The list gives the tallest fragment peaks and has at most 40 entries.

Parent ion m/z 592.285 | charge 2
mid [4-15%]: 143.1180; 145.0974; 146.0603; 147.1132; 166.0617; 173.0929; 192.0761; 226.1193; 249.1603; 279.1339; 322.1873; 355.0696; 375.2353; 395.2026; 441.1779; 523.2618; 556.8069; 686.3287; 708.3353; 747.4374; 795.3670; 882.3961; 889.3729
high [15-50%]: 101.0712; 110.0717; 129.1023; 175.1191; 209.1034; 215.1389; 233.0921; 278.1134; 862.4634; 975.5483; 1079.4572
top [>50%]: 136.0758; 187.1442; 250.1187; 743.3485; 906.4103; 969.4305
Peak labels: 187.1442 (a2); 969.4305 (y9); 215.1389 (b2); 175.1191 (y1); 882.3961 (y8); 375.2353 (y3); 795.3670 (y7); 708.3353 (y6)
Best match: TLSSSSMDLSR (confidence 0.99)
Calculated mass: 1182.5551 Da
Intensity explained: 27%
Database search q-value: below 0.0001
Protein match: Kinesin light chain 2 (KLC2, Q9H0B6)
Location: 606-616
Measured neutral mass: 1182.555 Da
Order not shown by the fragments: T1-L2, S6-D8, L9-S10
Probable second peptide in the scan: NYYGYQGYR, charge 2, m/z 592.26; its peaks: 278.1134 (b2); 395.2026 (y3); 441.1779 (b3); 523.2618 (y4); 686.3287 (y5); 743.3485 (y6); 906.4103 (y7)

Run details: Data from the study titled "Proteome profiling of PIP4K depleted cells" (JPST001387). Derived from Homo sapiens. Sample details: strain: U2OS; material: cells. Digest: trypsin. Source instrument: Q Exactive.